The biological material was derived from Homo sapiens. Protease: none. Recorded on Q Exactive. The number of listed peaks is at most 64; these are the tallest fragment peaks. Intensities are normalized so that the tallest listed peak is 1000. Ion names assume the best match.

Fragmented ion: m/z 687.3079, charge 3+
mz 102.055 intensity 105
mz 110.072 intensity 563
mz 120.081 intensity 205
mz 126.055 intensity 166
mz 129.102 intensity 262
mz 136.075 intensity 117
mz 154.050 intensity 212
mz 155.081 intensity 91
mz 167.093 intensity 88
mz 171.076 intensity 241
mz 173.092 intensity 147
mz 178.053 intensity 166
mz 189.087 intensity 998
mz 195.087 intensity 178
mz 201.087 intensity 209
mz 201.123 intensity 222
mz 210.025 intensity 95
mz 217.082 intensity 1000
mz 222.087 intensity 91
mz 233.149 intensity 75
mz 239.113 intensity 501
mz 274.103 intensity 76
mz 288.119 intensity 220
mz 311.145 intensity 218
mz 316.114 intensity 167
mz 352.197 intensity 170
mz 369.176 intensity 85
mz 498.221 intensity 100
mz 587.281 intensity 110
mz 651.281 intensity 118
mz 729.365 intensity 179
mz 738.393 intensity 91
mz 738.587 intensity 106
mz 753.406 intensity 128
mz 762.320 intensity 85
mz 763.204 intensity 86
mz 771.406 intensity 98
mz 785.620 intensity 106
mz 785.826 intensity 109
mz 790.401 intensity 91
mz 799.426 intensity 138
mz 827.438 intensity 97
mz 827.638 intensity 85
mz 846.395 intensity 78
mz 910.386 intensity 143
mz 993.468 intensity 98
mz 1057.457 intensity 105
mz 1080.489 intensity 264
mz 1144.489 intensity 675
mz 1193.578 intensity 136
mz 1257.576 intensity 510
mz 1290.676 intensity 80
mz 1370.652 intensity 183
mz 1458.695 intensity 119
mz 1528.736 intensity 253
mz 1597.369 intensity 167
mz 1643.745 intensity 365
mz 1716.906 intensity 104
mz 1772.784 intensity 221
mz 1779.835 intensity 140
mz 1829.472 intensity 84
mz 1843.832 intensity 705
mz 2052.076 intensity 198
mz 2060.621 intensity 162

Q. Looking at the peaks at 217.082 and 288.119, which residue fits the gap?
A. For a gap of 71.037, the match is alanine (A), with residue mass 71.037.

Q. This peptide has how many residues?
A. Peptide length = 18 residues.

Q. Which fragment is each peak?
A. 651.281 y5, 910.386 y7 +MQ, 1057.457 y8 +F, 1144.489 y9 +S, 1257.576 y10 +L, 1370.652 y11 +L, 1528.736 y13 +AS, 1643.745 y14 +D, 1772.784 y15 +E, 1843.832 y16 +A, 217.082 b2 +SE, 288.119 b3 +A, 762.320 y6-NH3, 846.395 y7-CH4SO, 1080.489 y9-CH4SO, 1193.578 y10-CH4SO, 1779.835 y16-CH4SO, 189.087 a2, 173.092 internal EA-CO, 201.087 internal EA, 201.123 internal SL, 274.103 internal DAS, 316.114 internal AED, 102.055 Imm-E, 110.072 Imm-H, 120.081 Imm-F, 136.075 Imm-Y

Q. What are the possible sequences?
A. SEAEDASLLSFMQGYM[Oxidation]KH
Reliability: near certain, 98%